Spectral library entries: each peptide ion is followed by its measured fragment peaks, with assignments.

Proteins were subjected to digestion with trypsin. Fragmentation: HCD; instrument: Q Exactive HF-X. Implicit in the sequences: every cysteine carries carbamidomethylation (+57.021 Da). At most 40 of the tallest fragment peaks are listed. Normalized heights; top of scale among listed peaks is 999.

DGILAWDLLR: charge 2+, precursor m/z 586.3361
110.073 ... 48
112.114 ... 75
120.083 ... 144
129.104 ... 57
131.073 ... 95
133.088 ... 362
136.078 ... 44
143.120 ... 44 = internal GI-CO
155.101 ... 37
157.136 ... 85 = internal LA-CO
171.115 ... 42 = internal GI
173.059 ... 59 = b2
175.099 ... 50
175.121 ... 154 = y1
177.115 ... 176
185.131 ... 69 = internal LA
199.184 ... 70 = internal IL-CO
201.126 ... 63 = internal DL-CO
221.142 ... 48
225.200 ... 77
227.180 ... 52 = internal IL
229.122 ... 140 = internal DL
248.165 ... 42
253.195 ... 54
258.149 ... 224 = a3
286.144 ... 684 = b3
288.208 ... 72 = y2
300.926 ... 199
300.969 ... 43
312.158 ... 48
342.207 ... 119 = internal DLL
357.183 ... 75
399.230 ... 88 = b4
401.295 ... 207 = y3
442.272 ... 84 = a5
470.270 ... 59 = b5
516.320 ... 182 = y4
702.403 ... 728 = y5
773.441 ... 999 = y6
886.527 ... 952 = y7
Reliability: secure